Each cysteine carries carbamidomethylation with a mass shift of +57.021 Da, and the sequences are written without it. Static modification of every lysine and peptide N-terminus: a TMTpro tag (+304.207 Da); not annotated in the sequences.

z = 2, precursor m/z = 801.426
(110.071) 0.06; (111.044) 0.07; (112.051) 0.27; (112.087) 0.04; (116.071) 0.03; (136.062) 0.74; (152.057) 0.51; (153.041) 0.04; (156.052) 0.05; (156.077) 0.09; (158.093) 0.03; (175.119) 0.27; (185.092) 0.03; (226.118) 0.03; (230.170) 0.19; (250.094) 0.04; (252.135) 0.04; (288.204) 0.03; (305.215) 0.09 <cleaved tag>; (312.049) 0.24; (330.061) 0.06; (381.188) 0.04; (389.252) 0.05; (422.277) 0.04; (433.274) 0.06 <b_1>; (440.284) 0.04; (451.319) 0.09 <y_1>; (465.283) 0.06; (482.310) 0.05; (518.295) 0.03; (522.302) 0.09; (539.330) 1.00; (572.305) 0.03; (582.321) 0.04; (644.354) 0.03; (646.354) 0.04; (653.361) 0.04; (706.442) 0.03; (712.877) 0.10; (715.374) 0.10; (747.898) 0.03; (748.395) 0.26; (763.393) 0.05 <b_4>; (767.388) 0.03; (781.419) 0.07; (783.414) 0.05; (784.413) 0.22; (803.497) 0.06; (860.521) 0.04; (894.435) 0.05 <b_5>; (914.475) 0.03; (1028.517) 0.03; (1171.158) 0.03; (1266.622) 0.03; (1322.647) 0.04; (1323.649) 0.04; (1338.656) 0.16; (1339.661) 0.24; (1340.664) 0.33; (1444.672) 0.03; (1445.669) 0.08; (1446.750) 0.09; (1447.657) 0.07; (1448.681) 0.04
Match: QNSEMEQK
P(correct): 0.90
Modifications: only the fixed ones
Formula: C54[13C]14H114N14[15N]4O23S
Calculated monoisotopic mass: 1600.8376 Da
Share of listed intensity explained: 5%
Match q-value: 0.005
Protein: Golgin subfamily A member 4 (GOLGA4, Q13439)
Measured neutral mass: 1600.837 Da

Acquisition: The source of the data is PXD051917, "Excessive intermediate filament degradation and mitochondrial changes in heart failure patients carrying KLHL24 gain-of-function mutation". Sample source (organism): Homo sapiens. Cleavage enzyme: trypsin. The spectra come from Orbitrap Exploris 480, and fragmentation was by HCD.